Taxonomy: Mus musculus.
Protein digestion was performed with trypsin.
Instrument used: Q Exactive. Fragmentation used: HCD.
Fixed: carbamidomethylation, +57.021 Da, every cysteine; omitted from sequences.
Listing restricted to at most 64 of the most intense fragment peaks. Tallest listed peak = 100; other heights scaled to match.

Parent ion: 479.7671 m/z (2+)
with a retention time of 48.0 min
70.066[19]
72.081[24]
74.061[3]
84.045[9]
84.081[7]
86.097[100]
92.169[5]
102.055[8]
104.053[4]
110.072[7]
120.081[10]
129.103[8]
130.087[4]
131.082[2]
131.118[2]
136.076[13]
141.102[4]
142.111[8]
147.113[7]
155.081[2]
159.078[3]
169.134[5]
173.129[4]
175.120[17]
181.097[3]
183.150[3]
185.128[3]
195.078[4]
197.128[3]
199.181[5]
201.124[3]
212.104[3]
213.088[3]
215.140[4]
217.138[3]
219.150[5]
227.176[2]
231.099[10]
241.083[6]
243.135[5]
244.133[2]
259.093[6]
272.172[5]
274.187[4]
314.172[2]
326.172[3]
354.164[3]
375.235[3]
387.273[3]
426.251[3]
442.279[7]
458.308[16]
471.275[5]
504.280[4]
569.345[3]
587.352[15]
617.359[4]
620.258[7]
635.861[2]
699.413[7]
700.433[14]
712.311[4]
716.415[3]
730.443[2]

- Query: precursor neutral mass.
  The neutral mass is 957.520 Da, from (m/z − 1.00728) × 2.

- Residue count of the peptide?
  Residues: 8.

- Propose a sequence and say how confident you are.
  EELEALVR (0.99)

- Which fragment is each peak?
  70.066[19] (none)
72.081[24] (immonium V)
74.061[3] (none)
84.045[9] (immonium E-H2O)
84.081[7] (none)
86.097[100] (immonium L/I)
92.169[5] (none)
102.055[8] (a1)
104.053[4] (none)
110.072[7] (none)
120.081[10] (none)
129.103[8] (none)
130.087[4] (none)
131.082[2] (none)
131.118[2] (none)
136.076[13] (none)
141.102[4] (none)
142.111[8] (none)
147.113[7] (none)
155.081[2] (none)
159.078[3] (none)
169.134[5] (none)
173.129[4] (none)
175.120[17] (y1)
181.097[3] (none)
183.150[3] (none)
185.128[3] (internal AL)
195.078[4] (none)
197.128[3] (none)
199.181[5] (none)
201.124[3] (none)
212.104[3] (none)
213.088[3] (none)
215.140[4] (internal EL-CO)
217.138[3] (none)
219.150[5] (none)
227.176[2] (none)
231.099[10] (a2)
241.083[6] (b2-H2O)
243.135[5] (internal EL)
244.133[2] (none)
259.093[6] (b2)
272.172[5] (none)
274.187[4] (y2)
314.172[2] (internal LEA)
326.172[3] (none)
354.164[3] (b3-H2O)
375.235[3] (none)
387.273[3] (y3)
426.251[3] (none)
442.279[7] (none)
458.308[16] (y4)
471.275[5] (none)
504.280[4] (none)
569.345[3] (y5-H2O)
587.352[15] (y5)
617.359[4] (none)
620.258[7] (none)
635.861[2] (none)
699.413[7] (none)
700.433[14] (y6)
712.311[4] (none)
716.415[3] (none)
730.443[2] (none)

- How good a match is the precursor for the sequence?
  A theoretical m/z of 479.7638 puts the error at +6.8 ppm.

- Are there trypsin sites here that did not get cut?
  No missed cleavages.

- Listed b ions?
  b2.